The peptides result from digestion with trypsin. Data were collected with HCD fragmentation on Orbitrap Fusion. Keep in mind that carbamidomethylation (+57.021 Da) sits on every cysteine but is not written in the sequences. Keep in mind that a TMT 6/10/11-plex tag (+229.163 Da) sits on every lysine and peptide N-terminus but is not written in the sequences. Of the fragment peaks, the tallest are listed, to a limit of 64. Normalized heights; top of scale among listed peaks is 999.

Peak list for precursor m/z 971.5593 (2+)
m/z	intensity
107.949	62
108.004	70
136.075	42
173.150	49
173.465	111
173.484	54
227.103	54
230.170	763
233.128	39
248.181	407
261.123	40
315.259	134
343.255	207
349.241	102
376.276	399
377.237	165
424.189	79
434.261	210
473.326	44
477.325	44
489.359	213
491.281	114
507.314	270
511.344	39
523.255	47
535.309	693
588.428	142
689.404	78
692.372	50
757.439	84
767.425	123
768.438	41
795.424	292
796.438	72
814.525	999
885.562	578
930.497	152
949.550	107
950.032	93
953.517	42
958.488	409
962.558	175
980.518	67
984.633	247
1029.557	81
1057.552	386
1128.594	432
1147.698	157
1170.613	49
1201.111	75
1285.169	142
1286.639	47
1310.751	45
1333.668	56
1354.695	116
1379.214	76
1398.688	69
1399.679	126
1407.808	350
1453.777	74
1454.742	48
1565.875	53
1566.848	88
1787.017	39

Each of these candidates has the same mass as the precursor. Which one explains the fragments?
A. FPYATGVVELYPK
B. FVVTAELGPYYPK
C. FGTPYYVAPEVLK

C (FGTPYYVAPEVLK). A count of matched b and y ions gives 5 for A, 6 for B and 20 for C.

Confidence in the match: confident
Peak identities:
814.525: y5+
230.170: intact tag
535.309: b3+
885.562: y6+
1128.594: b8+
958.488: b6+
376.276: y1+
1057.552: b7+
1407.808: y10+
795.424: b5+
507.314: a3+
984.633: y7+
489.359: y2+
434.261: b2+
962.558: p-H2O++
377.237: b1+
1147.698: y8+
930.497: a6+
588.428: y3+
767.425: a5+
1354.695: b10+
349.241: a1+
1566.848: b12+
1029.557: a7+
424.189: int. PYY
1453.777: b11+
227.103: int. PE
1565.875: y12+
523.255: int. PYYV
1310.751: y9+
136.075: Imm-Y
261.123: int. PY
233.128: int. PY-CO